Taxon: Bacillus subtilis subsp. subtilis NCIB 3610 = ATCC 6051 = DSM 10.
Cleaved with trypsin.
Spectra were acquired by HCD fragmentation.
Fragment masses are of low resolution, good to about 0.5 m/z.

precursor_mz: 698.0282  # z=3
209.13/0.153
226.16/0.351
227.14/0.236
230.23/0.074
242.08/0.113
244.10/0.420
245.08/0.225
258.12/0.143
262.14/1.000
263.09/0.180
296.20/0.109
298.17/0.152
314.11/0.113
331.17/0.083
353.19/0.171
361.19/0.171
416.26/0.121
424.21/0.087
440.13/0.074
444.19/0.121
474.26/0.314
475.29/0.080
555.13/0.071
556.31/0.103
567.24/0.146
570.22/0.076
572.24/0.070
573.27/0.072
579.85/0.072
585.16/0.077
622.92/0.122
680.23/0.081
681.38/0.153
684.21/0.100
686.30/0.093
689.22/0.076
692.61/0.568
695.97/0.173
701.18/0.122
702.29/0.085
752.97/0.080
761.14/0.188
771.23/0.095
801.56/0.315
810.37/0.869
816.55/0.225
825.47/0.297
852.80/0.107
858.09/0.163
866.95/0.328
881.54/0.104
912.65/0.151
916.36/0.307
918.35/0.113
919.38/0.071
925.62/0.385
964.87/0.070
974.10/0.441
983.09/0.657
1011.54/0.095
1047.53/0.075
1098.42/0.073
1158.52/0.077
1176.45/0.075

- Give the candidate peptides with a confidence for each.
  KDSLQEFSNANRLDLVDK [99%]

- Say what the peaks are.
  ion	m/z
b2-18	226.16
b2	244.10
y2	262.14
b3-17	314.11
b3	331.17
y3	361.19
b4	444.19
y4	474.26
y4+i	475.29
y10-18^2	570.22
y11^2	622.92
b12^2	695.97
b6	701.18
y13^2	761.14
b14^2	810.37
y15^2	881.54
b16^2	916.36
b8-17	918.35
b8-17+i	919.38

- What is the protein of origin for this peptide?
  Uncharacterized protein YqeY (yqeY, P54464), residues 62 to 79.

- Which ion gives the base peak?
  m/z: 262.14 | Ion: y2 | Description: the last 2 residues (DK), charge 1+

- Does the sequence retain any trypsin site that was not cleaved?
  Count: 2. Location: after K1 and R12.